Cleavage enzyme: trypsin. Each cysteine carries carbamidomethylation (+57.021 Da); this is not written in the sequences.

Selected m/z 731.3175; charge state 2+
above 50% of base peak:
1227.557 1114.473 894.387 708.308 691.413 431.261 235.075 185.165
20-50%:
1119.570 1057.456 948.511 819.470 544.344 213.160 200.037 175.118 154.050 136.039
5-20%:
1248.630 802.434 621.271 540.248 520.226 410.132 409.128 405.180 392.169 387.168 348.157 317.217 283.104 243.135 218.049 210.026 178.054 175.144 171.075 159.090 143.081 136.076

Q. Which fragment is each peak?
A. y1 +R at 175.12; y3 +GC at 392.17; y4 +Q at 520.23; y5 +T at 621.27; y6 +S at 708.31; y7 +W at 894.39; y8 +Y at 1057.46; y9 +G at 1114.47; y10 +L at 1227.56; b2 +SM(+15.99) at 235.08; b3 +L at 348.16; b4 +G at 405.18; b2-CH4SO at 171.08; b4-H2O at 387.17; Y immonium at 136.08; W immonium at 159.09

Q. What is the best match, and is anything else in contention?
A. SM(+15.99)LGYWSTQGCR (almost certain)

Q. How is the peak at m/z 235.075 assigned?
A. m/z 235.075 = b2; the first 2 residues (SM), charge 1+.